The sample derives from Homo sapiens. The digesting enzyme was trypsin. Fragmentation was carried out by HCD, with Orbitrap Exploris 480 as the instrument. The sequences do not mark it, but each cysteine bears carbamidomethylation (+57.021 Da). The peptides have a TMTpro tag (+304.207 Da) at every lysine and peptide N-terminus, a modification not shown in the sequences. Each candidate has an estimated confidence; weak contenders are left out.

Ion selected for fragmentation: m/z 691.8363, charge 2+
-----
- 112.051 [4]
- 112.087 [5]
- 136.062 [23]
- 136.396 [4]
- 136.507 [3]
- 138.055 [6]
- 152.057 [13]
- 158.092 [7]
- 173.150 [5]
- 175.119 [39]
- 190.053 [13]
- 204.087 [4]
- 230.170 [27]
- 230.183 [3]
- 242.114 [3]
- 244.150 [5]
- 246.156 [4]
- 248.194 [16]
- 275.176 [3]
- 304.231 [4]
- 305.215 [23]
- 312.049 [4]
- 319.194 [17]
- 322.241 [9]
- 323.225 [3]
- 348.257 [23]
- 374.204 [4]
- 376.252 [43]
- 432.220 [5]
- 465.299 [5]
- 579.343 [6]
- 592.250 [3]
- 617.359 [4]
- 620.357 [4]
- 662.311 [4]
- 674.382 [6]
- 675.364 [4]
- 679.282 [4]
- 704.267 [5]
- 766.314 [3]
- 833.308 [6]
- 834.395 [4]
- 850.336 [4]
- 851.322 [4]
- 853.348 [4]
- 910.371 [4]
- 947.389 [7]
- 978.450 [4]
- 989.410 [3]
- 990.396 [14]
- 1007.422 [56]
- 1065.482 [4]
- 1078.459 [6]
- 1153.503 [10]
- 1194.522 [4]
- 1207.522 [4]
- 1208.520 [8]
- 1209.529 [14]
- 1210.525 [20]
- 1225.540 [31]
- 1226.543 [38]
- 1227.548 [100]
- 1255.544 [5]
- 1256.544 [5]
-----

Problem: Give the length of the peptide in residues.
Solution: 11 residues long.

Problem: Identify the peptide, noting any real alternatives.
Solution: APGSSSCGAER
Confidence: 0.99
Other possibilities: none

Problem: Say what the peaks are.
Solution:
112.087: immonium R-NH3
158.092: y1-NH3+
175.119: y1+
242.114: internal PGS
305.215: intact tag
348.257: a1+
376.252: b1+
432.220: y4+
592.250: y5+
617.359: b4+
679.282: y6+
766.314: y7+
853.348: y8+
910.371: y9+
989.410: y10-H2O+
990.396: y10-NH3+
1007.422: y10+